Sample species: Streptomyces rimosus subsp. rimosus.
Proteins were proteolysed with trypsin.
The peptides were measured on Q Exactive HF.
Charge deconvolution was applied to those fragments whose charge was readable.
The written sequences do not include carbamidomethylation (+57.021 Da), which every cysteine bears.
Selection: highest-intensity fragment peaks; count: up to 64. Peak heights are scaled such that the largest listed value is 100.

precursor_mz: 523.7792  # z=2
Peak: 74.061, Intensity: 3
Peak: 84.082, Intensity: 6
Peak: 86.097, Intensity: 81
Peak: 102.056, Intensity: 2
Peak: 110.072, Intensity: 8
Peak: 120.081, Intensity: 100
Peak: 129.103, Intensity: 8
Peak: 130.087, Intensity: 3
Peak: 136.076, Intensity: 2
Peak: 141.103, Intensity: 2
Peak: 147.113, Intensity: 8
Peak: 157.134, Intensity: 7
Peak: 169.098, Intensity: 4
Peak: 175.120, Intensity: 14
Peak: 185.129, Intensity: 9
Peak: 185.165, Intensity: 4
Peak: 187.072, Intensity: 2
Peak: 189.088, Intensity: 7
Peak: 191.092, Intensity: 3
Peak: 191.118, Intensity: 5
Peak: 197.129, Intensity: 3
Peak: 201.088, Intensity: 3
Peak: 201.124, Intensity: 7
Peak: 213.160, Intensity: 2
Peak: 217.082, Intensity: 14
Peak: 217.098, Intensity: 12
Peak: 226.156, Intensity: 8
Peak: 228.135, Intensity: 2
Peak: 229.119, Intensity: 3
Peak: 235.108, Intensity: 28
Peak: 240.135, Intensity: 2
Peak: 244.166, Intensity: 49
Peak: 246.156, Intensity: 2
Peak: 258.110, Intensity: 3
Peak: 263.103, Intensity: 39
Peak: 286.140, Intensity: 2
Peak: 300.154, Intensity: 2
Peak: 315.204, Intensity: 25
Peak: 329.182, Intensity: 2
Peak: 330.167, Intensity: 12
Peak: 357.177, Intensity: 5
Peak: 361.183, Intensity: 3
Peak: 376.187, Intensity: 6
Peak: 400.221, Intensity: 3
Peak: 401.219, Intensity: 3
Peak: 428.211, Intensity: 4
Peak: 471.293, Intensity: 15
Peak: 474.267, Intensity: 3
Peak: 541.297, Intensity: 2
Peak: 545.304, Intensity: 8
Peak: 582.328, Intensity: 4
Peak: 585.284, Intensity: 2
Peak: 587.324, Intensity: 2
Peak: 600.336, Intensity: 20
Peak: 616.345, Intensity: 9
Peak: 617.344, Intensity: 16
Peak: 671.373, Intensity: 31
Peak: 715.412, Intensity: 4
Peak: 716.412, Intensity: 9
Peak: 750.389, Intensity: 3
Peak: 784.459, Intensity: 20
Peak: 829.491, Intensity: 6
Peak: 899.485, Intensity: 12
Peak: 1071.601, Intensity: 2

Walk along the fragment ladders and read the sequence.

The precursor has m/z 523.7792 and charge 2+, which gives a neutral mass of 1045.544 Da.

y ions in order from the C-terminus, measured from water plus a proton (19.018):
y1 147.113: +128.095 = K
y2 244.166: +97.053 = P
y3 315.204: +71.038 = A
y? 471.293: +156.089 = perhaps R, or G + V (order unknown)
y? 600.336: +129.043 = E
y? 671.373: +71.037 = A
y? 784.459: +113.086 = L/I
y? 899.485: +115.026 = D
Spacing between the final y ion and MH+: 147.07 = F

In the b series, reading runs from the N-terminus and begins at a proton (1.007):
b2 263.103: +262.096 = perhaps D + F, or M + M (order unknown)
b3 376.187: +113.084 = L/I

From these steps alone: FDLAE(156.089 Da)APK. Mass does not tell L from I, so L stands for either.

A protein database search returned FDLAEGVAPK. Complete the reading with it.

GV weighs 156.090, for the gap of 156.089.
The whole peptide comes to 1045.544 Da, against 1045.544 measured.

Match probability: 0.99
Peak annotations: 84.08 immonium K-NH3 | 86.10 immonium L/I | 102.06 immonium E | 120.08 immonium F | 129.10 y1-H2O | 130.09 y1-NH3 | 141.10 internal AP-CO | 147.11 y1 | 157.13 internal LA-CO | 169.10 internal AP | 185.13 internal LA | 187.07 internal EG | 201.09 internal AE | 201.12 internal DL-CO | 226.16 y2-H2O | 228.14 internal GVA | 229.12 internal DL | 235.11 a2 | 244.17 y2 | 258.11 internal AEG | 263.10 b2 | 286.14 internal EGV | 300.15 internal DLA | 315.20 y3 | 357.18 internal AEGV | 376.19 b3 | 471.29 y5 | 582.33 y6-H2O | 600.34 y6 | 671.37 y7 | 784.46 y8 | 899.49 y9